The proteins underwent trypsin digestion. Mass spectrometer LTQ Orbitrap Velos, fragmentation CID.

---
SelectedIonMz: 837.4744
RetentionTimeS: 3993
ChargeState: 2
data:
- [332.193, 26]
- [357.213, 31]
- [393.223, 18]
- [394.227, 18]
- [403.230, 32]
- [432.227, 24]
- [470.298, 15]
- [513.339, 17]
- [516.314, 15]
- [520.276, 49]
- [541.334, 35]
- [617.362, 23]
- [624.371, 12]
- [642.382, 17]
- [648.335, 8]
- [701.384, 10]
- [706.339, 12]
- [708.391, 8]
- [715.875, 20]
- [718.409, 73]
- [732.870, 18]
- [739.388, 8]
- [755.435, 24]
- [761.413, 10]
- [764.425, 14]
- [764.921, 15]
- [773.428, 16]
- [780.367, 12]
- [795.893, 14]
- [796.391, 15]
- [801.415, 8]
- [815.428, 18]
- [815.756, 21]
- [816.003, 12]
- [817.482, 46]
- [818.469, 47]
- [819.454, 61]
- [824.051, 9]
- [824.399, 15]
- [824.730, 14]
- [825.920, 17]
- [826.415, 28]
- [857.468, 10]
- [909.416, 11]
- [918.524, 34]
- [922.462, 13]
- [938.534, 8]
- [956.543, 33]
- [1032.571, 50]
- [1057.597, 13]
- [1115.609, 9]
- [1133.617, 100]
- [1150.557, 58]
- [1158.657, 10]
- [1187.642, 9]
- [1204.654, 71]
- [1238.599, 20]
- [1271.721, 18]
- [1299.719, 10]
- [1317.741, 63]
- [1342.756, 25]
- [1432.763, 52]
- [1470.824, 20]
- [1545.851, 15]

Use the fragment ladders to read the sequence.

The precursor has m/z 837.4744 and charge 2+, which gives a neutral mass of 1672.934 Da.

The y ladder begins at 19.018 (water plus a proton) and is read from the C-terminus:
y ion 332.193: +313.175 = a gap that this step does not resolve
y ion 403.230: +71.037 = A
y ion 516.314: +113.084 = L/I
y ion 617.362: +101.048 = T
y ion 718.409: +101.047 = T
y ion 817.482: +99.073 = V
y ion 918.524: +101.042 = T
y ion 1032.571: +114.047 = N
y ion 1133.617: +101.046 = T
y ion 1204.654: +71.037 = A
y ion 1317.741: +113.087 = L/I
y ion 1432.763: +115.022 = D
y ion 1545.851: +113.088 = L/I
From: last y ion; to: whole peptide (MH+); difference: 128.09 = K

b ladder, starting at 1.007 for a proton, read from the N-terminus:
b ion 357.213: +356.206 = a gap that this step does not resolve
b ion 470.298: +113.085 = L/I
b ion 541.334: +71.036 = A
b ion 642.382: +101.048 = T
b ion 857.468: +215.086 = tentatively N + T, or Q + S, order unknown
b ion 956.543: +99.075 = V
b ion 1057.597: +101.054 = T
b ion 1271.721: +214.124 = tentatively L/I + T, order unknown
b ion 1342.756: +71.035 = A
b ion 1470.824: +128.068 = tentatively Q, or A + G, order unknown
Taking water and the last b ion from MH+ leaves 185.11 = tentatively G + K, order unknown

Combined: KLDLATNTVTTLA{128.068}{185.11}. These steps give only the mass of each gap. L stands for leucine or isoleucine, which have the same mass.

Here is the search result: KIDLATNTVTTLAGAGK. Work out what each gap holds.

128.068 = GA (calculated 128.059)
185.11 = GK (calculated 185.116)
The peptide's calculated mass is 1672.936 Da.

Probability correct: 0.99
Explained peaks: 1133.617 is y12 | 718.409 is y8 | 1204.654 is y13 | 1317.741 is y14 | 1432.763 is y15 | 1032.571 is y11 | 817.482 is y9 | 541.334 is b5 | 918.524 is y10 | 956.543 is b9 | 403.230 is y5 | 357.213 is b3 | 332.193 is y4 | 1342.756 is b13 | 617.362 is y7 | 1470.824 is b15 | 1271.721 is b12 | 642.382 is b6 | 513.339 is a5 | 773.428 is y16(2+) | 764.921 is y16-NH3(2+) | 470.298 is b4 | 516.314 is y6 | 1545.851 is y16 | 764.425 is b16(2+) | 1057.597 is b10 | 624.371 is b6-H2O | 857.468 is b8 | 1299.719 is y14-H2O | 701.384 is y8-NH3 | 1115.609 is y12-H2O | 938.534 is b9-H2O